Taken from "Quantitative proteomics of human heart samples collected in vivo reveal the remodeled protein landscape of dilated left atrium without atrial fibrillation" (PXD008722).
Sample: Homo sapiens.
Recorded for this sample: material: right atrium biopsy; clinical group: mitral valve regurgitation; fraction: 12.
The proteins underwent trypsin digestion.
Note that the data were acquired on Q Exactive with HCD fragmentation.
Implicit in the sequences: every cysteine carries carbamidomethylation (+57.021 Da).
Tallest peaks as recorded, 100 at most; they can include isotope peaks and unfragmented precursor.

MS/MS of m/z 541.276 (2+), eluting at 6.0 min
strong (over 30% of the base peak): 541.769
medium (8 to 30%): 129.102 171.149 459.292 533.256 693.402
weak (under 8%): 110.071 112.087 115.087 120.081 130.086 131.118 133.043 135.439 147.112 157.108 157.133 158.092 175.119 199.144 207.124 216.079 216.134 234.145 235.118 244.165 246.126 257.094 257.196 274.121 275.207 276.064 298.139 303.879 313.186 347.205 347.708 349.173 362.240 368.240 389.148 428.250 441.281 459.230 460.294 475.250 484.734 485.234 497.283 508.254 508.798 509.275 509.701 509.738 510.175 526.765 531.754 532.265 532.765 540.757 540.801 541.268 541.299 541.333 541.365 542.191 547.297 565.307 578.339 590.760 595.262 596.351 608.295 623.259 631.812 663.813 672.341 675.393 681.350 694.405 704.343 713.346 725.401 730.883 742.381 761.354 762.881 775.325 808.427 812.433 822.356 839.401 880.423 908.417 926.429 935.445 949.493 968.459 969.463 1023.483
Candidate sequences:
1. LCDPHPSKK (confidence 99%)
Modified residues: only the fixed ones
Monoisotopic mass: 1080.5386 Da
Organism: Homo sapiens
Observed mass: 1080.537 Da
Peak labels: 693.402 = y6 | 459.292 = y4 | 129.102 = y1-H2O | 147.112 = y1 | 808.427 = y7 | 389.148 = b3 | 484.734 = y8^2+ | 694.405 = y6 iso1 | 274.121 = b2 | 532.765 = p-NH3^2+ | 968.459 = y8 | 110.071 = imm(H) | 313.186 = PSK internal | 130.086 = y1-NH3 | 485.234 = y8^2+ iso1 | 347.205 = y6^2+ | 623.259 = b5 | 595.262 = a5 | 460.294 = y4 iso1 | 969.463 = y8 iso1 | 275.207 = y2 | 547.297 = PHPSK internal | 441.281 = y4-H2O | 246.126 = a2 | 596.351 = y5 | 510.175 = CDPH internal | 675.393 = y6-H2O | 133.043 = imm(C(cam)) | 532.265 = p-H2O^2+ | 347.708 = y6^2+ iso1 | 362.240 = y3 | 257.196 = y2-H2O | 578.339 = y5-H2O | 935.445 = b8